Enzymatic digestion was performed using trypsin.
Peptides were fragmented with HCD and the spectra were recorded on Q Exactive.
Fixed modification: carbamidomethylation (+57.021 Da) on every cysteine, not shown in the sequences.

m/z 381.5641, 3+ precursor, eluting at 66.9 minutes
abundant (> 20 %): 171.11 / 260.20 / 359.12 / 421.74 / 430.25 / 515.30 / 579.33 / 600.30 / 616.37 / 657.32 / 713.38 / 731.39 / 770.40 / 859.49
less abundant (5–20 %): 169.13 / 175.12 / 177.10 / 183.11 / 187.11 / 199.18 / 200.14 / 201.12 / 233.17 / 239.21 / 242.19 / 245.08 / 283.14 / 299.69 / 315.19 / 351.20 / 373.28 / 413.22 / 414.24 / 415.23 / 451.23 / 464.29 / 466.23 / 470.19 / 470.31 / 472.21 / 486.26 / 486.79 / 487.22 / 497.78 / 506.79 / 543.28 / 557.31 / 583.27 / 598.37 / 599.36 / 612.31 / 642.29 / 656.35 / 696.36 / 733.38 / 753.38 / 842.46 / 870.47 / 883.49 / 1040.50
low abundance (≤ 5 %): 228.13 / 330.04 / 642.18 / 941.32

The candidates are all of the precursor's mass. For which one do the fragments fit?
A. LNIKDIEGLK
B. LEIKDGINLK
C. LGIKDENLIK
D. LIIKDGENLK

C
Compare the matched b and y ions: 4 for A, 4 for B, 11 for C and 3 for D.

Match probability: 0.99
Interpreted peaks: 171.11 b(2)+; 200.14 internal NL-CO; 228.13 internal NL; 242.19 y(2)-H2O+; 245.08 internal DE; 260.20 y(2)+; 359.12 internal DEN; 373.28 y(3)+; 414.24 internal GIKD; 421.74 y(7)-NH3++; 430.25 y(7)++; 472.21 internal DENL; 486.26 internal IKDE; 486.79 y(8)++; 506.79 y(9)-NH3++; 515.30 y(9)++; 616.37 y(5)+; 713.38 y(6)-H2O+; 731.39 y(6)+; 753.38 b(7)-NH3+; 770.40 b(7)+; 842.46 y(7)-NH3+; 859.49 y(7)+; 883.49 b(8)+